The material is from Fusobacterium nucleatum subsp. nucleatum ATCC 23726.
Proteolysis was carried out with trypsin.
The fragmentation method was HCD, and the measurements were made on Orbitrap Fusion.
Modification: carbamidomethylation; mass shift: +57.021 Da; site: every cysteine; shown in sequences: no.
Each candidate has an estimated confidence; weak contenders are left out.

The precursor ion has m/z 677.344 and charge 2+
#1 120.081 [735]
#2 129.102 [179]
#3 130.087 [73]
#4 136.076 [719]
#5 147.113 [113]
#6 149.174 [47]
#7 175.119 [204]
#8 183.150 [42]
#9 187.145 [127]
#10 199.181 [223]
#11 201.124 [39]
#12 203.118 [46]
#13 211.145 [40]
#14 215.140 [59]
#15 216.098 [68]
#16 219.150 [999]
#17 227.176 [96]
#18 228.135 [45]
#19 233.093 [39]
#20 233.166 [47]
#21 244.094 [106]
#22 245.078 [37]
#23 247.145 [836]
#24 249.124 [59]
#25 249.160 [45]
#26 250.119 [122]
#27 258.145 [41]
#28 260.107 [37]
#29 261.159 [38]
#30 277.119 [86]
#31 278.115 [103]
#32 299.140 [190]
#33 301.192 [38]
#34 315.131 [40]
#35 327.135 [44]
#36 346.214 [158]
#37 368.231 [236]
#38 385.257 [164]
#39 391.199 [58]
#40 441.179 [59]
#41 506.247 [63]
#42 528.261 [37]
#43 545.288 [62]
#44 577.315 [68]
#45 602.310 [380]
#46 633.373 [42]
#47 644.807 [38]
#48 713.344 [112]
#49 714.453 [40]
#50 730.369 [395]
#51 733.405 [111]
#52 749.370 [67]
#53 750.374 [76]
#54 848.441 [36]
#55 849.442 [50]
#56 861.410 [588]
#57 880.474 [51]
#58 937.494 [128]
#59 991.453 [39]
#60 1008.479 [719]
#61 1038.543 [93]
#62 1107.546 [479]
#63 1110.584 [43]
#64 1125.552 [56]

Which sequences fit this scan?
1. FVVFMQGCPLR (99%)

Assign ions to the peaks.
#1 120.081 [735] [imm. F]
#2 129.102 [179] [?]
#3 130.087 [73] [?]
#4 136.076 [719] [?]
#5 147.113 [113] [?]
#6 149.174 [47] [?]
#7 175.119 [204] [y1]
#8 183.150 [42] [int(PL-CO)]
#9 187.145 [127] [?]
#10 199.181 [223] [?]
#11 201.124 [39] [?]
#12 203.118 [46] [?]
#13 211.145 [40] [int(PL)]
#14 215.140 [59] [?]
#15 216.098 [68] [?]
#16 219.150 [999] [a2]
#17 227.176 [96] [?]
#18 228.135 [45] [?]
#19 233.093 [39] [?]
#20 233.166 [47] [?]
#21 244.094 [106] [?]
#22 245.078 [37] [?]
#23 247.145 [836] [b2]
#24 249.124 [59] [?]
#25 249.160 [45] [?]
#26 250.119 [122] [?]
#27 258.145 [41] [?]
#28 260.107 [37] [int(MQ)]
#29 261.159 [38] [?]
#30 277.119 [86] [?]
#31 278.115 [103] [?]
#32 299.140 [190] [?]
#33 301.192 [38] [?]
#34 315.131 [40] [?]
#35 327.135 [44] [?]
#36 346.214 [158] [b3]
#37 368.231 [236] [y3-NH3]
#38 385.257 [164] [y3]
#39 391.199 [58] [?]
#40 441.179 [59] [?]
#41 506.247 [63] [int(VFMQ)]
#42 528.261 [37] [y4-NH3]
#43 545.288 [62] [y4]
#44 577.315 [68] [?]
#45 602.310 [380] [y5]
#46 633.373 [42] [?]
#47 644.807 [38] [?]
#48 713.344 [112] [y6-NH3]
#49 714.453 [40] [?]
#50 730.369 [395] [y6]
#51 733.405 [111] [?]
#52 749.370 [67] [?]
#53 750.374 [76] [?]
#54 848.441 [36] [?]
#55 849.442 [50] [?]
#56 861.410 [588] [y7]
#57 880.474 [51] [?]
#58 937.494 [128] [?]
#59 991.453 [39] [y8-NH3]
#60 1008.479 [719] [y8]
#61 1038.543 [93] [?]
#62 1107.546 [479] [y9]
#63 1110.584 [43] [?]
#64 1125.552 [56] [?]

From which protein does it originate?
Pyruvate formate-lyase-activating enzyme (pflA, D5RDZ8), residues 21 to 31.